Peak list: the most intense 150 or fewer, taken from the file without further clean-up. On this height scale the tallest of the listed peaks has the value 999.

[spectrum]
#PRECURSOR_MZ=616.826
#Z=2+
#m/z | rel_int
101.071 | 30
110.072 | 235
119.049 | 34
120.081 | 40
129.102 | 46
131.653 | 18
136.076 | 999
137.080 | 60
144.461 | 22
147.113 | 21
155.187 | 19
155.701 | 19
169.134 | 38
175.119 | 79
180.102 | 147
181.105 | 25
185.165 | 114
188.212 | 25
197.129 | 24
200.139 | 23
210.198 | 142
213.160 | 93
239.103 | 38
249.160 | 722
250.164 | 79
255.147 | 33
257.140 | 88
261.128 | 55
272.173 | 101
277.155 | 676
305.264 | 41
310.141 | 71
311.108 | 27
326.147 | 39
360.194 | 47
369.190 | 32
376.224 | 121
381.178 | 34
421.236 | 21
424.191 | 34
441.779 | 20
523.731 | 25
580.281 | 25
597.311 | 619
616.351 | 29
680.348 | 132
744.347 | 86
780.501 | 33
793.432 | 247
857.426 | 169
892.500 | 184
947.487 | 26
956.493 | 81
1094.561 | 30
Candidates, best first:
* YLVLM[Oxidation]PNNPR (secure)
Modifications: oxidation on M5
Molecular formula: C55H89N15O15S
Calculated monoisotopic mass: 1231.6383 Da
Protein's organism: Cupriavidus necator
Measured neutral mass: 1231.637 Da
Interpreted peaks: 136.076 imm. Y, 137.080 imm. Y M+1, 175.119 y1, 185.165 internal-LV-CO, 213.160 internal-LV, 249.160 a2, 250.164 a2 M+1, 255.147 y2-NH3, 261.128 internal-LM[Oxidation], 272.173 y2, 277.155 b2, 326.147 internal-PNN, 360.194 internal-VLM[Oxidation], 369.190 y3-NH3, 376.224 b3, 580.281 y5-NH3, 597.311 y5, 680.348 y6-CH4SO, 744.347 y6, 793.432 y7-CH4SO, 857.426 y7, 892.500 y8-CH4SO, 956.493 y8

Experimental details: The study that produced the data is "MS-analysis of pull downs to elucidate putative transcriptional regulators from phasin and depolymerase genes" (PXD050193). The sample was obtained from Cupriavidus necator H16. Biotinylated promoter DNA on streptavidin magnetic beads pulled down proteins from French-press lysates. Eluates were separated by SDS-PAGE, then in-gel reduced, alkylated and trypsin-digested, and desalted on C18 StageTips. Analysis used a 50 cm C18 nanoLC column on a Q Exactive HF, DDA top10 HCD. Conditions of this sample: strain: Re2058/pCB113 (derived from H16); material: promoter pull-down eluate from crude protein extract; medium: mineral salts medium with canola oil and urea; treatment: promoter DNA pull-down. The sample was digested using trypsin. The instrument in this experiment was Q Exactive HF. Fragments with a clear isotope pattern were recalculated as singly charged ions.